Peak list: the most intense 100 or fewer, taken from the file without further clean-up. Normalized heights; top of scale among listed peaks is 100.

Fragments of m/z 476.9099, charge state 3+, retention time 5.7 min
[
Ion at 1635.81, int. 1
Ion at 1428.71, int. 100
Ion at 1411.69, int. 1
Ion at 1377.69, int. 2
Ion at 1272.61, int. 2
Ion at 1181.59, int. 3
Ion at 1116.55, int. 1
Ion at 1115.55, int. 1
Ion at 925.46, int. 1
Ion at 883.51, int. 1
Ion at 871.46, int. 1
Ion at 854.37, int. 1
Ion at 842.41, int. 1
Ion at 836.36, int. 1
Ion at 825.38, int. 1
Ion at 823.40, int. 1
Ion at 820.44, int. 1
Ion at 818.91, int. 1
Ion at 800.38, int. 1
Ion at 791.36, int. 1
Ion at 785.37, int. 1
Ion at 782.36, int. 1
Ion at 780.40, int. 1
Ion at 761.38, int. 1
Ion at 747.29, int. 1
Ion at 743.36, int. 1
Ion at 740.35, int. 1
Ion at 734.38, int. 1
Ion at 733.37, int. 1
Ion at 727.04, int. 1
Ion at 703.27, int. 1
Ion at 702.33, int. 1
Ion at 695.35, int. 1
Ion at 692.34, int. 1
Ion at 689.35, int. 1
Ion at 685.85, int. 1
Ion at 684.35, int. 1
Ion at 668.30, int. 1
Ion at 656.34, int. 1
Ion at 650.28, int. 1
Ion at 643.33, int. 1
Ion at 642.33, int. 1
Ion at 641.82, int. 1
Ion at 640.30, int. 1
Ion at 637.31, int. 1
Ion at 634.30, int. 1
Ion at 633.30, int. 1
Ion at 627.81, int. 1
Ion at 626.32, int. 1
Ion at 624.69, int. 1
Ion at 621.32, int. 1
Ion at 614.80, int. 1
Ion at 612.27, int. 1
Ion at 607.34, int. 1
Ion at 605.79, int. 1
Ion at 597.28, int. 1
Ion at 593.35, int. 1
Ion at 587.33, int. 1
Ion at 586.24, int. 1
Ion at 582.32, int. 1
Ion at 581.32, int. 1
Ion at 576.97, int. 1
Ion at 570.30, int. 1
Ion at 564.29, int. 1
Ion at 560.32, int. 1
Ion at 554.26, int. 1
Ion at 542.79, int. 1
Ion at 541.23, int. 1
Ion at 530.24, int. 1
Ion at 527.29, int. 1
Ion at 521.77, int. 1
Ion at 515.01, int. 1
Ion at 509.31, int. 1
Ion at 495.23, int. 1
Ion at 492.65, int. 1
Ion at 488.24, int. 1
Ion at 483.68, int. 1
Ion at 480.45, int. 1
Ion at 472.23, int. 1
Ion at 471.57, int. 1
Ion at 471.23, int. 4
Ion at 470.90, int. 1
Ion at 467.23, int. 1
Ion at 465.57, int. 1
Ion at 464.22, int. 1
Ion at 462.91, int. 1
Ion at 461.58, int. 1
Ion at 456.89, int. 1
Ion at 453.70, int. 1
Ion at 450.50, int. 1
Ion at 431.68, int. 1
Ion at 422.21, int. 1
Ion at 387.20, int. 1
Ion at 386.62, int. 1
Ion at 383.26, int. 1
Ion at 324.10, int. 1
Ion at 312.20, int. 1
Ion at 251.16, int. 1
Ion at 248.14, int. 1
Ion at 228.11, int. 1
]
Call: [Acetyl]-STRTVSSSSYRR
Conf.: outside chance
Neutral mass: 1427.708 Da
Ion assignments: [(387.20, "b3"), (470.90, "precursor-H2O+++"), (471.23, "y8++"), (488.24, "b4"), (521.77, "y9++"), (541.23, "b10-NH3++"), (564.29, "y4-NH3"), (570.30, "b5-NH3"), (581.32, "y4"), (587.33, "b5"), (627.81, "b11++"), (641.82, "y11-NH3++"), (642.33, "y11-NH3++ isotope"), (656.34, "b6-H2O"), (743.36, "b7-H2O"), (761.38, "b7"), (825.38, "y7-NH3"), (842.41, "y7"), (1181.59, "y10-NH3")]

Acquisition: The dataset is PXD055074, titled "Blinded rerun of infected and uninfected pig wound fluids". In terms of species, the sample is from Sus scrofa domesticus. Sample conditions: material: wound fluid from dressing; time: 24 hours post infection (day 1); extract: endogenous peptides (30 kDa filtrate). Protease used: trypsin. The measurements were made on timsTOF HT.